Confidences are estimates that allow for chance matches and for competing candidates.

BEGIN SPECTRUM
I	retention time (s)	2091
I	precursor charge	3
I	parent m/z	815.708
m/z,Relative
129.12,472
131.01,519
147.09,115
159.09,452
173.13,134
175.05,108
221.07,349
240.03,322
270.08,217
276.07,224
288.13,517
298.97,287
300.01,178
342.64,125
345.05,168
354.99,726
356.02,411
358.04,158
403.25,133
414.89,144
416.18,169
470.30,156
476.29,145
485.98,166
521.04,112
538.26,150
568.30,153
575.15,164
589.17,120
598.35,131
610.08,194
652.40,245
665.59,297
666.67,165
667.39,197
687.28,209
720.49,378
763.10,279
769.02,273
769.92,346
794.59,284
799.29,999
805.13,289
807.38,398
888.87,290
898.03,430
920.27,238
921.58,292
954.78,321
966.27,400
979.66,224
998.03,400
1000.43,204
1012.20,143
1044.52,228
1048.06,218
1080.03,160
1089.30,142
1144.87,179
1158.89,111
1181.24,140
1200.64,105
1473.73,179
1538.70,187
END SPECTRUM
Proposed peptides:
  SAEYSIEKPMEIM[Oxidation]DQDKQMR (likely, 75%)
  SAEYSIEKPM[Oxidation]EIMDQDKQMR (unlikely, 25%)
The peaks do not settle the modification site.
Annotated peaks, taking the likeliest candidate: a2 = 131.01; b2 = 159.09; y1 = 175.05; b3-H2O = 270.08; b3 = 288.13; y6^2 = 403.25; y3-H2O = 416.18; b5 = 538.26; y17^3 or y11^2 = 720.49; y18^3 or b13^2 = 763.10; y14-H2O^2 = 888.87; y14^2 = 898.03; y7 = 920.27; y15^2 = 954.78; y16^2 = 998.03

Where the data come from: organism=Xenopus laevis. Sample details: material: egg extract; extract: biotinylated H3.3 N-terminal tail peptide pull-down, streptavidin beads. Proteolysis: trypsin. Setup: Orbitrap Fusion, HCD. Fragment masses are of low resolution, good to about 0.5 m/z.